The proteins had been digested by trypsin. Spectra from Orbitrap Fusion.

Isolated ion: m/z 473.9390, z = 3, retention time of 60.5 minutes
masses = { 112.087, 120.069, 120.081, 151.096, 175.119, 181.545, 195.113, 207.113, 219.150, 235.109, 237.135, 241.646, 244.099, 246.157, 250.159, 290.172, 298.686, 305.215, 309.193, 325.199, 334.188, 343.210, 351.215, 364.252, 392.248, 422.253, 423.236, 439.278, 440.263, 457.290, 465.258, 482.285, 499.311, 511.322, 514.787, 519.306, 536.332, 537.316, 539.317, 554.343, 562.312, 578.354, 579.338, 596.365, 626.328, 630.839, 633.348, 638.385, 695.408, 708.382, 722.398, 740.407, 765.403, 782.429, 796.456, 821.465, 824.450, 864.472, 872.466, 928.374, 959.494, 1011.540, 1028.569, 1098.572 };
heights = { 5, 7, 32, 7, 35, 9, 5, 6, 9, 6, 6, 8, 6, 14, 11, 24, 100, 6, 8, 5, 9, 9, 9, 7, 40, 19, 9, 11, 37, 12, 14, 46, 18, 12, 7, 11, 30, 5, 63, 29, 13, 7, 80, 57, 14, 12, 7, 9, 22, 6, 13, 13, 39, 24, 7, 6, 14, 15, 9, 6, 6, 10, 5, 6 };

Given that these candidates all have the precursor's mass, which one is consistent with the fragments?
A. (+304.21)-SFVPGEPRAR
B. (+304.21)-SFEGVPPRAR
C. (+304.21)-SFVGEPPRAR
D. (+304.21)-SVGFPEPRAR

Option: C; peptide: (+304.21)-SFVGEPPRAR. Matched ions (b and y): 10 for A, 11 for B, 14 for C and 10 for D.

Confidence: 99%
Identified fragments: R-NH3 immonium (112.087); F immonium (120.081); y1 (175.119); int(PP) (195.113); y4-NH3(2+) (241.646); y2 (246.157); y4(2+) (250.159); y5-NH3(2+) (290.172); y5(2+) (298.686); cleaved tag (305.215); int(PRA) (325.199); int(PPR) (351.215); a1 (364.252); b1 (392.248); int(PPRA) (422.253); y4-NH3 (482.285); y4 (499.311); a2 (511.322); y9(2+) (514.787); b2 (539.317); y5-NH3 (579.338); y5 (596.365); b3 (638.385); b4 (695.408); y6-NH3 (708.382); y7-NH3 (765.403); y7 (782.429); a5 (796.456); b5 (824.450); y8-NH3 (864.472); y9-NH3 (1011.540); y9 (1028.569)